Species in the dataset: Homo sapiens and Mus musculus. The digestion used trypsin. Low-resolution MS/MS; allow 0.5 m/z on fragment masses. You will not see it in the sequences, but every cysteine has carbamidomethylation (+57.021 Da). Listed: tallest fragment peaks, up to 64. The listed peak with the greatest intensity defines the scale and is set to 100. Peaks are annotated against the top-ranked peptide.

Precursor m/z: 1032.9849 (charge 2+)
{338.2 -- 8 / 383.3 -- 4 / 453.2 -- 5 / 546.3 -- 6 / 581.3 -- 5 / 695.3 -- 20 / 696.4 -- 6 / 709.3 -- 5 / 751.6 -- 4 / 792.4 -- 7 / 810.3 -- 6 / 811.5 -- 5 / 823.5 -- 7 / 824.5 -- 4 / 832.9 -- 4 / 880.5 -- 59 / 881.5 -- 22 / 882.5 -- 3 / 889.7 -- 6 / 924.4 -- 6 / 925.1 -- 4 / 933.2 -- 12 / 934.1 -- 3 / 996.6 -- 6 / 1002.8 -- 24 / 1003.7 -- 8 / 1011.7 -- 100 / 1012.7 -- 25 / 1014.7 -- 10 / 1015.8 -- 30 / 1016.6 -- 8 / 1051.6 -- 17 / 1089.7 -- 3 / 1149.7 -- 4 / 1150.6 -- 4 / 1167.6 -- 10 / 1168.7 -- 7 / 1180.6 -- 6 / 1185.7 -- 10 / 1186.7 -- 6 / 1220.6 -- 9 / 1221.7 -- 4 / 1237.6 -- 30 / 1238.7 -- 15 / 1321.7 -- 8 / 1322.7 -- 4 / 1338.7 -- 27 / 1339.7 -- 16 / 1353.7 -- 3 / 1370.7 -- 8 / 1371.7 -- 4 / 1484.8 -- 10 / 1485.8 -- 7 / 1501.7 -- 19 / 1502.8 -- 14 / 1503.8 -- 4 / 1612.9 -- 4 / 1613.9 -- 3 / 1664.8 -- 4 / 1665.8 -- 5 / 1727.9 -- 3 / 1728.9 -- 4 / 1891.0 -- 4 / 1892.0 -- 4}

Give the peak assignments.
338.2 is y2 +YR, 453.2 is y3 +D, 581.3 is y4 +Q, 695.3 is y5 +N, 823.5 is y6 +Q, 880.5 is y7 +G, 1051.6 is y8 +K[+43.0058], 1180.6 is y9 +E, 1237.6 is y10 +G, 1338.7 is y11 +T, 1501.7 is y12 +Y, 751.6 is y12(2+), 1664.8 is y13 +Y, 832.9 is y13(2+), 889.7 is y14(2+) +L, 933.2 is y15(2+) +S, 1014.7 is b9, 1185.7 is b10 +K[+43.0058], 1370.7 is b12 +GQ, 1484.8 is b13 +N, 1612.9 is b14 +Q, 1727.9 is b15 +D, 1891.0 is b16 +Y, 1220.6 is y10-NH3, 1321.7 is y11-NH3, 383.3 is b4-H2O, 546.3 is b5-H2O, 709.3 is b6-H2O, 810.3 is b7-H2O, 996.6 is b9-H2O, 1167.6 is b10-H2O, 1353.7 is b12-NH3, 696.4 is y5 M+1, 824.5 is y6 M+1, 881.5 is y7 M+1, 1186.7 is b10 M+1, 1221.7 is y10-NH3 M+1, 1238.7 is y10 M+1, 1322.7 is y11-NH3 M+1, 1339.7 is y11 M+1, 1371.7 is b12 M+1, 1485.8 is b13 M+1, 1502.8 is y12 M+1, 1613.9 is b14 M+1, 1665.8 is y13 M+1, 1728.9 is b15 M+1, 1892.0 is b16 M+1

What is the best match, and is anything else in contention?
SISLYYTGEK[+43.0058]GQNQDYR
Certainty: probable, 90%
Other candidates: none

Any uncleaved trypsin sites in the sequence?
None present.

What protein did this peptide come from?
Nucleolin (NCL, P19338, Homo sapiens), residues 458 to 474.

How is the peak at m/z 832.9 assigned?
It is y13(2+) at m/z 832.9: the last 13 residues (YYTGEKGQNQDYR), charge 2+.

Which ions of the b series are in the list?
b9, b10, b12, b13, b14, b15 and b16.